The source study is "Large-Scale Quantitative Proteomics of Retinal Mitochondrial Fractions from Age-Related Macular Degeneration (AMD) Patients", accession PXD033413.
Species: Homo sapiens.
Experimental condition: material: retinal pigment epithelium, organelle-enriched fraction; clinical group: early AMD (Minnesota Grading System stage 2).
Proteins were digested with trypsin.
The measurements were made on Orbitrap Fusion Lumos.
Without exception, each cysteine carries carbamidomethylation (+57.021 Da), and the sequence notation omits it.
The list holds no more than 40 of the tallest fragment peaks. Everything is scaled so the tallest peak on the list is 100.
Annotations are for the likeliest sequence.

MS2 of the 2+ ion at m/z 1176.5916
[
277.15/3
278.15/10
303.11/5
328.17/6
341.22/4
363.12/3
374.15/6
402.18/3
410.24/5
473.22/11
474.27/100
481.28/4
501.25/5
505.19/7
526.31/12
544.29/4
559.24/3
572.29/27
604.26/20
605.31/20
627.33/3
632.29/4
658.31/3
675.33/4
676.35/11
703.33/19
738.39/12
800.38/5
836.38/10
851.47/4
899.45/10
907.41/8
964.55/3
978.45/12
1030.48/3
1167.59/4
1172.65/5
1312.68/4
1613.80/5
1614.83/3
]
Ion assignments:
526.31 y4
738.39 y6
851.47 y7
964.55 y8
1172.65 y10
277.15 b2
1167.59 precursor-H2O²⁺
Proposed sequence: LYISQ[Deamidated]ESDKDAHLIPDHTIR
Certainty: 0.70
Other contenders: LYISQESDKDAHLIPDHTIR as its M+1 isotope - 0.10
Precursor neutral mass: 2351.169 Da